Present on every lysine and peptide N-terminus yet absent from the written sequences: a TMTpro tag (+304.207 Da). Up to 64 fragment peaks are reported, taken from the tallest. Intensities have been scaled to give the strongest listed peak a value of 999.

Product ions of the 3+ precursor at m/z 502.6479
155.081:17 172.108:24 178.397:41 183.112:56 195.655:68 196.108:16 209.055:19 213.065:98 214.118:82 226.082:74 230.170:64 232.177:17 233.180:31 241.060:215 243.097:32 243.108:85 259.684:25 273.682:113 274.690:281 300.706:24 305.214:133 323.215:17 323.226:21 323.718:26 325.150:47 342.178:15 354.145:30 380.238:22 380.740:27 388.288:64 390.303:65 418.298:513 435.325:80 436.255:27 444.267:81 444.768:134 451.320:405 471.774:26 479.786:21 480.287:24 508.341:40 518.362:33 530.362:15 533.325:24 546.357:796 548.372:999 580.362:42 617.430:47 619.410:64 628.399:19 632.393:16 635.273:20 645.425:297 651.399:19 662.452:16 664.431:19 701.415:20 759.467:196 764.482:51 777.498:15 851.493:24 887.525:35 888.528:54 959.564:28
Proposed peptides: {"IQVNQAPK": 0.99}
Modifications: only the fixed ones
Elemental formula: C55[13C]14H118N14[15N]4O18
Calculated mass: 1504.9223 Da
Precursor mass error: -0.3 ppm
Explained intensity: 67%
Measured neutral mass: 1504.922 Da
Order not shown by the fragments: none
Ions assigned: 548.372 = y_2; 546.357 = b_2; 418.298 = b_1; 451.320 = y_1; 645.425 = b_3; 274.690 = y_2^2; 759.467 = b_4; 305.214 = cleaved tag; 243.108 = internal-NQ; 214.118 = internal-VN; 390.303 = a_1; 619.410 = y_3; 617.430 = a_3; 887.525 = b_5; 518.362 = a_2; 628.399 = b_3-NH3; 530.362 = y_2-H2O; 342.178 = internal-QVN

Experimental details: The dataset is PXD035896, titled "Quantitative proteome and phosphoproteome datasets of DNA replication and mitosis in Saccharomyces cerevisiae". The biological material was derived from Saccharomyces cerevisiae. Cells harvested by centrifugation, rinsed with 20% TCA, digested, TMT-labelled and multiplexed; proteome and phosphopeptide-enriched fractions analysed on Orbitrap Fusion Lumos and Orbitrap Eclipse. Experimental condition: strain: W303; material: cells; genotype: wild type; medium: YEPD (yeast extract, peptone, glucose); method: TMT isobaric labelling. The digesting enzyme was trypsin. The data were collected using HCD fragmentation.